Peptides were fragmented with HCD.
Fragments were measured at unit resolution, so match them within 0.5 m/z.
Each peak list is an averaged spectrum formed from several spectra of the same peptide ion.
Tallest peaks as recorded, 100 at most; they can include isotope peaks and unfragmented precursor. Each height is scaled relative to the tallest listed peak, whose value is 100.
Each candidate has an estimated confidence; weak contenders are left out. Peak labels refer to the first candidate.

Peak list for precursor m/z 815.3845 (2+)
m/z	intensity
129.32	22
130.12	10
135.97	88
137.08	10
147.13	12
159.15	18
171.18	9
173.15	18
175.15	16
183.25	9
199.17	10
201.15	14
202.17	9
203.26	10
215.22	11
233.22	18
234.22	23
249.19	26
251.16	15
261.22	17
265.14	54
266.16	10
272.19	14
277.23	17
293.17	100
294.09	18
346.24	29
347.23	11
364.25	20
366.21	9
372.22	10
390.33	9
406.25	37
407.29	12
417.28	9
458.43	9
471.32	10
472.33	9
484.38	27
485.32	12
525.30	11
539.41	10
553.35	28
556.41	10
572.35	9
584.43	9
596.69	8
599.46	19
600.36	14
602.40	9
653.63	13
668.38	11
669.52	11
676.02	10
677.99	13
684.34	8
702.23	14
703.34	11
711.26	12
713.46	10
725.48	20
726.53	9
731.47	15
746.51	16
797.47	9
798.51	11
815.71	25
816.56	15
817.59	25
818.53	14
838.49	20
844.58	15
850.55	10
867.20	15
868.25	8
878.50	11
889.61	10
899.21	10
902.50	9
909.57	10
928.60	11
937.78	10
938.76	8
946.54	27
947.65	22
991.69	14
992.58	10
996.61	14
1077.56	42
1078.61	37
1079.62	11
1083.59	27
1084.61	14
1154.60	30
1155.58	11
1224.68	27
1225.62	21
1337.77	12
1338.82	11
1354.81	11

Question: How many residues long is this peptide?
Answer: The peptide is 13 residues long.

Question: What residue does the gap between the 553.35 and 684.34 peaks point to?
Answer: The gap is 130.99, which matches methionine (M), residue mass 131.04.

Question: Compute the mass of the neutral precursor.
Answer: 1628.754 Da [(m/z − 1.00728) × 2].

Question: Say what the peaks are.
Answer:
- 147.13: y1 +K
- 234.22: y2 +S
- 484.38: y4 +HI
- 599.46: y5 +D
- 746.51: y6 +F
- 817.59: y7 +A
- 946.54: y8 +E
- 1077.56: y9 +M
- 539.41: y9++
- 1224.68: y10 +F
- 1337.77: y11 +L
- 293.17: b2 +YE
- 406.25: b3 +L
- 553.35: b4 +F
- 684.34: b5 +M
- 265.14: a2
- 525.30: a4
- 407.29: b3 13C
- 485.32: y4 13C
- 818.53: y7 13C
- 1225.62: y10 13C
- 1338.82: y11 13C

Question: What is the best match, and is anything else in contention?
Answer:
- YELFMEAFDHISK: confident, 99%

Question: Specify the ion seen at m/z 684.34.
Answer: m/z 684.34, ion b5, the first 5 residues (YELFM), charge 1+.

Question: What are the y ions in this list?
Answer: y1, y2, y4, y5, y6, y7, y8, y9, y10 and y11.

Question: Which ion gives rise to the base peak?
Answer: The signal at m/z 293.17 corresponds to b2, namely the first 2 residues (YE), charge 1+.

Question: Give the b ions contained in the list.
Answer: b2, b3, b4 and b5.